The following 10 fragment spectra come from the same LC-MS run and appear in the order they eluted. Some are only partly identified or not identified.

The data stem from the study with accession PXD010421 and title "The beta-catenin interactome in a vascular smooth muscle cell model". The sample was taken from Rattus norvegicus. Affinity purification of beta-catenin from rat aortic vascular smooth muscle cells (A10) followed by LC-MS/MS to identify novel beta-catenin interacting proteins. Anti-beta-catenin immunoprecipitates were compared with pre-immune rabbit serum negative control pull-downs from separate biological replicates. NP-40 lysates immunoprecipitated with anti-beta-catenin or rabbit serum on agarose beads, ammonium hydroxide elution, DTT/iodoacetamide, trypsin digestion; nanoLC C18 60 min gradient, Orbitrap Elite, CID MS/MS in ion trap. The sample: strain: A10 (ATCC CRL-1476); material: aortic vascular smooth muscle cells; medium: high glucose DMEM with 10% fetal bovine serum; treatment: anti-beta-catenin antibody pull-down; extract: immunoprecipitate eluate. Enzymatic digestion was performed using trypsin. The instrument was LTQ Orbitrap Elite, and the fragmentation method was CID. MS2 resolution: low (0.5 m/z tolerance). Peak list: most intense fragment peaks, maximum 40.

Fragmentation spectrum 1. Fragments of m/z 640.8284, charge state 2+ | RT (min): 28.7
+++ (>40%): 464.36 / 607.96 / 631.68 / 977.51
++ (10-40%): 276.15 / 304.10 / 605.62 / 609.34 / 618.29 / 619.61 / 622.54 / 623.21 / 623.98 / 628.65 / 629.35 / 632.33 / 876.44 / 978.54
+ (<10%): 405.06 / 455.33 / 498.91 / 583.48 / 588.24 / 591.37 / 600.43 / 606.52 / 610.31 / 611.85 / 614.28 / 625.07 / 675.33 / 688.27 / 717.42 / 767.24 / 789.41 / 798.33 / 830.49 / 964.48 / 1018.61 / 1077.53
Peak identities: {"675.33": "y6", "789.41": "y7", "876.44": "y8", "977.51": "y9", "304.10": "b2", "405.06": "b3", "964.48": "b8", "1077.53": "b9", "588.24": "b5-H2O", "276.15": "a2", "464.36": "a4", "631.68": "prec-H2O++", "978.54": "y9 isotope"}
Peptide call: [Carbamidomethyl]-FVTSNTQELGK [0.70]
Measured neutral mass: 1279.642 Da

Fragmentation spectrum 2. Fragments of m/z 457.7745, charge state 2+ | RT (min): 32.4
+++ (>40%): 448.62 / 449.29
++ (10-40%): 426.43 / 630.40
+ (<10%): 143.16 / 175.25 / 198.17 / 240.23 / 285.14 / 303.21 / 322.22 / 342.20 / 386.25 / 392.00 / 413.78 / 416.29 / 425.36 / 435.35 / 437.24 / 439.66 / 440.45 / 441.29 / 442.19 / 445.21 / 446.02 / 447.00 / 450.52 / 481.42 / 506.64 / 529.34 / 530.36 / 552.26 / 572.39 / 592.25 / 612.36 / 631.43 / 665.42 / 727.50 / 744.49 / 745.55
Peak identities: {"175.25": "y1", "303.21": "y2", "416.29": "y3", "529.34": "y4", "386.25": "b3", "612.36": "b5", "285.14": "y2-H2O", "240.23": "b2-NH3", "481.42": "b4-H2O", "448.62": "prec-H2O++", "530.36": "y4 isotope"}
Peptide call: [Carbamidomethyl]-KAELLQR [0.30]
Measured neutral mass: 913.534 Da

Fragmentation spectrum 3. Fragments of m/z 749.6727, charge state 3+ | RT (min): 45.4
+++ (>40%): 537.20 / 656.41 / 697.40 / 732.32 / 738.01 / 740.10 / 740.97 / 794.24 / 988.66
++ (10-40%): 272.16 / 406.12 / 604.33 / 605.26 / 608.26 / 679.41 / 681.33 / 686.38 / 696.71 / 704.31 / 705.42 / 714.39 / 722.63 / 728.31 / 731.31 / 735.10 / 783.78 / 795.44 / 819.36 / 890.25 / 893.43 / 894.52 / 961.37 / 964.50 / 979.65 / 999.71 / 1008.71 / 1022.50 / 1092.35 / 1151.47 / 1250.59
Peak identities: {"272.16": "y2", "604.33": "y5", "732.32": "y6", "819.36": "y7", "783.78": "y14++", "1008.71": "y18++", "681.33": "b6", "988.66": "b18++", "714.39": "y6-H2O", "1250.59": "y11-H2O", "961.37": "b9-H2O", "979.65": "b18-H2O++ or b9"}
Peptide call: [Carbamidomethyl]-SSFSNTPNSGYTQSQFNAPR [0.35]
Measured neutral mass: 2245.996 Da

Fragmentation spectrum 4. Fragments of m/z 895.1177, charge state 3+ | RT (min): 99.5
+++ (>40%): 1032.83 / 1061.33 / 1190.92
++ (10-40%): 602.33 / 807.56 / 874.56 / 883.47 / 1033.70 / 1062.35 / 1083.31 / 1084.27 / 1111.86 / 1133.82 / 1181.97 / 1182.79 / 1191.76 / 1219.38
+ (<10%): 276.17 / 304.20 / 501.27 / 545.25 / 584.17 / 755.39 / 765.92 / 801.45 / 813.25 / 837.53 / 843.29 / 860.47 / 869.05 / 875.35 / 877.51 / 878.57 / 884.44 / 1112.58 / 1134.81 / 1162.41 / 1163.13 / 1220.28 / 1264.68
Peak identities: no ion series assigned
Peptide call: no reliable match
Measured neutral mass: 2682.331 Da

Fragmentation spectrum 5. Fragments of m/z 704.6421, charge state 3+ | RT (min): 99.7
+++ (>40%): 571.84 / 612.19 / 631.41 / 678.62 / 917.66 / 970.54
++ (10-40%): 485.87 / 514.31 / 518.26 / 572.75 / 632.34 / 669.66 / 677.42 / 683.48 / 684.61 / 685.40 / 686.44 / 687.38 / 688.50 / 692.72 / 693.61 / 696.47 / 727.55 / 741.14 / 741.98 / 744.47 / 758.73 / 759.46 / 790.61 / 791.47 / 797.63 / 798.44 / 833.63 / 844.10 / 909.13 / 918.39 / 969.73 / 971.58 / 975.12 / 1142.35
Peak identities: {"518.26": "y4", "631.41": "y5", "744.47": "y6", "970.54": "y8", "485.87": "y8++", "677.42": "y11++", "758.73": "y12++", "844.10": "y14++", "917.66": "y15++", "975.12": "y16++", "514.31": "b8++", "1142.35": "b9", "571.84": "b9++", "684.61": "b11++", "969.73": "b16++", "632.34": "y5 isotope", "971.58": "y8 isotope"}
Peptide call: YDFGIYDDDPEIITLER with a calcium ion in place of two protons (+37.947 Da) (unlocalised) [0.90]
Measured neutral mass: 2110.904 Da

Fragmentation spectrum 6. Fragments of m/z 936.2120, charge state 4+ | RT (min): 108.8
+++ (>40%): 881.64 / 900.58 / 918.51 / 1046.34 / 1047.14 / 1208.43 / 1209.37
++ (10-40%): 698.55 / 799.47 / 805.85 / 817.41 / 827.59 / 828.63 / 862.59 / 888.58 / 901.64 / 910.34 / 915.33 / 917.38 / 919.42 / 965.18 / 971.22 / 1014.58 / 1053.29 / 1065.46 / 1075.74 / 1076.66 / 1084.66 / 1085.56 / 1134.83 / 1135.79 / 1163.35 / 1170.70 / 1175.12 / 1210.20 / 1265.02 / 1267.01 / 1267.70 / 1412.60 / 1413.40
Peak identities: {"862.59": "y7", "888.58": "y15++", "1053.29": "y18++", "1134.83": "y19++", "1208.43": "y20++", "805.85": "y20+++", "1265.02": "y21++", "1412.60": "y24++", "971.22": "y25+++", "1046.34": "y27+++", "918.51": "b16-H2O++"}
Peptide call: [Carbamidomethyl]-YPSSNPESPVVIFYSEIGHEEFSNIHHQLISK [0.25]
Measured neutral mass: 3740.819 Da

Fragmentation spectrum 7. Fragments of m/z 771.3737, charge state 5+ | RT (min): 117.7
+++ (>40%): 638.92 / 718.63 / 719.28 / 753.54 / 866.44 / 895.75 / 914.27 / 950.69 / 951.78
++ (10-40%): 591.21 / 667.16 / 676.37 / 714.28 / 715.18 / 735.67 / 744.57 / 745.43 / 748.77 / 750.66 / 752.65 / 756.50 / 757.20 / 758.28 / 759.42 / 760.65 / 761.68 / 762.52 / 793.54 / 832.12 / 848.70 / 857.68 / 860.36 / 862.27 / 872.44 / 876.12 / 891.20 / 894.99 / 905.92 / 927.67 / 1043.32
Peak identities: no ion series assigned
Peptide call: unidentified
Measured neutral mass: 3851.832 Da

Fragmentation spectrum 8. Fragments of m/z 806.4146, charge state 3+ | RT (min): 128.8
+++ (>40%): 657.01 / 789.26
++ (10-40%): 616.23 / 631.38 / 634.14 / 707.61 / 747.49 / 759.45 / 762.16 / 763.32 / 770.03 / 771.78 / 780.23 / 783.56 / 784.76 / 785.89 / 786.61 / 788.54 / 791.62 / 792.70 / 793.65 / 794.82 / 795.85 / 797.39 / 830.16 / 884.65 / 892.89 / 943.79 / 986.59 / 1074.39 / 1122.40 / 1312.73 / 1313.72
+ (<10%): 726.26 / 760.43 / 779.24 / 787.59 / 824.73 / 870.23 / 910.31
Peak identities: {"631.38": "y5", "759.45": "y6", "986.59": "y8", "779.24": "y13++", "892.89": "y15++", "634.14": "b5", "747.49": "b6", "830.16": "b14++", "943.79": "b16++", "1122.40": "b19++", "707.61": "b12-H2O++", "616.23": "b5-H2O or b10++", "760.43": "y6 isotope"}
Peptide call: [Carbamidomethyl]-FDNSLINQIESLNIQVEDIR [0.35]
Measured neutral mass: 2416.222 Da

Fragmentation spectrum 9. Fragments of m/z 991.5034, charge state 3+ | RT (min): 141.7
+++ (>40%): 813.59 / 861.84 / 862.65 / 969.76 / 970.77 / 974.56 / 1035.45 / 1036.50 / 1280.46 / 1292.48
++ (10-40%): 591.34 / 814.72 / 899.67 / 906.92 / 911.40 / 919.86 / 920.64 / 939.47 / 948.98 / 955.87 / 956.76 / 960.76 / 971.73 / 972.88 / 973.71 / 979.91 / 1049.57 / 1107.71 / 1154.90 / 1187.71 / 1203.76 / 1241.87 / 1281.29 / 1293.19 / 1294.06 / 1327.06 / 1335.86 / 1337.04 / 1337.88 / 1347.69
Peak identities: {"1035.45": "y8", "813.59": "y14++", "1292.48": "y22++", "1347.69": "b11", "919.86": "b16++", "969.76": "b17++", "1335.86": "b23++", "960.76": "b17-H2O++", "1036.50": "y8 isotope"}
Peptide call: EFLPILQEEPLPPLALVPFTEEEQR and a calcium ion in place of two protons (+37.947 Da), position not fixed by the fragments [0.35]
Measured neutral mass: 2971.488 Da

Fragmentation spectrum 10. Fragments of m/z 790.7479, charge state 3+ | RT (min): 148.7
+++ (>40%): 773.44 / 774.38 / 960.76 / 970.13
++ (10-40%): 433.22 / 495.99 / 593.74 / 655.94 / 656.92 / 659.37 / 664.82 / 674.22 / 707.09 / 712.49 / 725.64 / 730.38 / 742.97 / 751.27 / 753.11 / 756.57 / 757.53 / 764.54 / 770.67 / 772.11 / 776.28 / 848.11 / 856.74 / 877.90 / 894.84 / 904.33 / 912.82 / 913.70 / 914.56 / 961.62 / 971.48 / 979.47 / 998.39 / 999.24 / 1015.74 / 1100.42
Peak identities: {"433.22": "y5", "659.37": "y7", "730.38": "y8", "753.11": "b7", "664.82": "b12++", "756.57": "b14++", "856.74": "b16++", "998.39": "b19++", "655.94": "b12-H2O++", "960.76": "b18-H2O++", "712.49": "b13-H2O++ or y8-H2O"}
Peptide call: [Carbamidomethyl]-DGADIHSDLFISIAQAILGGTAK [0.30]
Measured neutral mass: 2369.222 Da